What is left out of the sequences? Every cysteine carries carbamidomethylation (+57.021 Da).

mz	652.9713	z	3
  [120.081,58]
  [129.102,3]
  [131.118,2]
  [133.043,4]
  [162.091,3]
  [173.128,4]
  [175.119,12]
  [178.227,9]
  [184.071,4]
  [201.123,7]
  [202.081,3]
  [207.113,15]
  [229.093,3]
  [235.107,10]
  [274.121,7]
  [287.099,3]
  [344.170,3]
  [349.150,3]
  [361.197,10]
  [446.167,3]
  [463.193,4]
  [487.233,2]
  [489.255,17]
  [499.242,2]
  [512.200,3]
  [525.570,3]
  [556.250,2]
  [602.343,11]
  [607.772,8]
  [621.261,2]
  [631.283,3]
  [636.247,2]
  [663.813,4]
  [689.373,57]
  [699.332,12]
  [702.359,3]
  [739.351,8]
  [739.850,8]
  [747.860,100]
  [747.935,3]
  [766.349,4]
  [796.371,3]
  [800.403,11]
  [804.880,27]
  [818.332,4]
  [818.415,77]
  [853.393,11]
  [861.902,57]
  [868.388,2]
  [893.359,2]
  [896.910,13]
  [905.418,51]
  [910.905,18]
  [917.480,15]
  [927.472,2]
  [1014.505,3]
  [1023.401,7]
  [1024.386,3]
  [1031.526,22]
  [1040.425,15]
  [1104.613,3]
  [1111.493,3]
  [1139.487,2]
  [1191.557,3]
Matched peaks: nothing assigned
Candidates: no peptide assigned

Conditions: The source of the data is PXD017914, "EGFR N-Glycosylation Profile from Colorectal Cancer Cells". The sample under study is from Homo sapiens. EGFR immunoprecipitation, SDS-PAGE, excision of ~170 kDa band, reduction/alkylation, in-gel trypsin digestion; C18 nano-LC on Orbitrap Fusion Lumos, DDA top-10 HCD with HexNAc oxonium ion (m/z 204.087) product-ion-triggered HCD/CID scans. Experimental condition: material: EGFR immunoprecipitate from colorectal cancer cells (in-gel digest); extract: EGFR immunoprecipitation, ~170 kDa gel band. The sample was digested using trypsin. Precursor fragmentation: HCD.